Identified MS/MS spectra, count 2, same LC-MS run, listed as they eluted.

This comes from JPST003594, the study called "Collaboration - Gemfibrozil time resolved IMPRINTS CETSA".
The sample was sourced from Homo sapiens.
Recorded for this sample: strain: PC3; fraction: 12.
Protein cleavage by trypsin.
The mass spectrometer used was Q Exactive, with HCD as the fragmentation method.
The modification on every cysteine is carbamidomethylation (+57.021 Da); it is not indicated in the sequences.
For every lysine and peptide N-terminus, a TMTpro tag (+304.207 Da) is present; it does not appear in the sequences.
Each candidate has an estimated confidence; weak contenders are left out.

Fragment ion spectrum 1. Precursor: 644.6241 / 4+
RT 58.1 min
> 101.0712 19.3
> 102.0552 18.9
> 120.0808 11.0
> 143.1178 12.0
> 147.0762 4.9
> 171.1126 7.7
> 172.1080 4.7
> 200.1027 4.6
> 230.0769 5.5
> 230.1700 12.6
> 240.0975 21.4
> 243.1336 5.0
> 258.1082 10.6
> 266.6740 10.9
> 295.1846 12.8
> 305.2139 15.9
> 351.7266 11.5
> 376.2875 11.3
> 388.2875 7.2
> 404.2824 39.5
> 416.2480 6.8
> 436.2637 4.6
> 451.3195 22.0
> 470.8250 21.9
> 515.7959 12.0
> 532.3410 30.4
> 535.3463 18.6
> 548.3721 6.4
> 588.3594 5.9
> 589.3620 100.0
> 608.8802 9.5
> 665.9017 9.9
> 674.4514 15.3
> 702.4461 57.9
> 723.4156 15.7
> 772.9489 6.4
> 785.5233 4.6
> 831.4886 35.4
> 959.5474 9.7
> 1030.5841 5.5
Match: VQGLEQAVDNFEGKK as its M+1 isotope
Posterior probability: 99%
Competing matches: n/a
Annotated peaks: 101.0712 is immonium Q | 102.0552 is immonium E | 120.0808 is immonium F | 143.1178 is int GL-CO | 171.1126 is int GL | 172.1080 is int QA-CO | 200.1027 is int QA | 230.0769 is int DN | 240.0975 is int EQ-H2O | 243.1336 is int LE | 258.1082 is int EQ | 305.2139 is intact tag | 376.2875 is a(1) | 404.2824 is b(1) | 451.3195 is y(1) | 470.8250 is y(3)^2 | 532.3410 is b(2) | 535.3463 is y(4)^2 | 589.3620 is b(3) | 608.8802 is y(5)^2 | 665.9017 is y(6)^2 | 674.4514 is a(4) | 702.4461 is b(4) | 723.4156 is y(7)^2 | 772.9489 is y(8)^2 | 831.4886 is b(5) | 959.5474 is b(6) | 1030.5841 is b(7)

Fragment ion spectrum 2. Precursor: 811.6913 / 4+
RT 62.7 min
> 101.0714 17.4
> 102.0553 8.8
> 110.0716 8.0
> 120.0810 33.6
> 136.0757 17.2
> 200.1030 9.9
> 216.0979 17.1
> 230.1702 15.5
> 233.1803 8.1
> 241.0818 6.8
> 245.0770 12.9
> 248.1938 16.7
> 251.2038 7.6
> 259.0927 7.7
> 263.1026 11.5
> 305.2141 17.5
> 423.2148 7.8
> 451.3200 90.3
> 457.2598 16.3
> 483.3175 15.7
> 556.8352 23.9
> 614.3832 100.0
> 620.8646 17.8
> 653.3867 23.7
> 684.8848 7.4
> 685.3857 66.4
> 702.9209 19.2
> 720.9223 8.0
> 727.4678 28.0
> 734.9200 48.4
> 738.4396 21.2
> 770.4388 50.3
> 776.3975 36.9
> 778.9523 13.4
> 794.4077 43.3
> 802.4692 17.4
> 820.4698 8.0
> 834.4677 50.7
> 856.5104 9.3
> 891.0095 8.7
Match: KEVM[Oxidation]QEVAQLSQFDEELYK as its M+1 isotope
Posterior probability: 99%
Competing matches: n/a
Annotated peaks: 101.0714 is immonium Q | 102.0553 is immonium E | 120.0810 is immonium F | 136.0757 is immonium Y | 200.1030 is int AQ | 216.0979 is int SQ | 241.0818 is int EE-H2O | 245.0770 is int DE | 259.0927 is int EE | 263.1026 is int FD | 305.2141 is intact tag | 451.3200 is y(1) | 483.3175 is b(3)^2 | 556.8352 is b(4)^2 | 614.3832 is y(2) | 620.8646 is b(5)^2 | 685.3857 is b(6)^2 | 727.4678 is y(3) | 734.9200 is b(7)^2 | 770.4388 is b(8)^2 | 834.4677 is b(9)^2 | 856.5104 is y(4) | 891.0095 is b(10)^2